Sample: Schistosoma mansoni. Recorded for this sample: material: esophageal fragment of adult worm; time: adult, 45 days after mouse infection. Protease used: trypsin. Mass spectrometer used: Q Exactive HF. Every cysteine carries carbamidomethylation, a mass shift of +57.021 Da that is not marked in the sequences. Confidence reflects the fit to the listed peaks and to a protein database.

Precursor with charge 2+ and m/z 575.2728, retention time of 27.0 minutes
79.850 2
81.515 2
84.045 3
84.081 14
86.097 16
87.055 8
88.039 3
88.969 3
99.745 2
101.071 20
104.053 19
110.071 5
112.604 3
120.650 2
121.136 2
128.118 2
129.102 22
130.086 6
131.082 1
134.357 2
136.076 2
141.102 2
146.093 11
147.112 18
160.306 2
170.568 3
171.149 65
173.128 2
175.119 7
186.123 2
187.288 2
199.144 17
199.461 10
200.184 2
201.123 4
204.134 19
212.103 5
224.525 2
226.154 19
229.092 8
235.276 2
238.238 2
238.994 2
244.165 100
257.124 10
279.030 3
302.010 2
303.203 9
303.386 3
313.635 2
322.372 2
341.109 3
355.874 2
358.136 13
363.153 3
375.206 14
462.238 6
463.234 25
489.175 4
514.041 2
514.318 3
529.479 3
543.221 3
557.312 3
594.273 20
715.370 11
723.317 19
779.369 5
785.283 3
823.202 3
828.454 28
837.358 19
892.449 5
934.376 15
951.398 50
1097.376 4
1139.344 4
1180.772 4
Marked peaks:
y1 147.11
y2 204.13
y3 303.20
y4 463.23
y5 594.27
y6 723.32
y7 837.36
y8 951.40
b2 199.14
y1-18 129.10
y1-17 130.09
y2-18 186.12
y8-17 934.38
a2 171.15
internal NNE 358.14
internal NNEM 489.18
imm(E-18) 84.05
imm(K-17) 84.08
imm(N) 87.06
imm(M) 104.05
Leading candidate: VVNNEMCVGK
Estimated confidence: high
Not ruled out: nothing close
Backbone bonds with an ion: 8 of 9; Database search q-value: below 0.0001; Source protein: DUF3421 domain-containing protein (G4V6M3); Location: 118-127; Taxon: Schistosoma mansoni; Measured neutral mass: 1148.531 Da; Order not fixed by the main ion series: none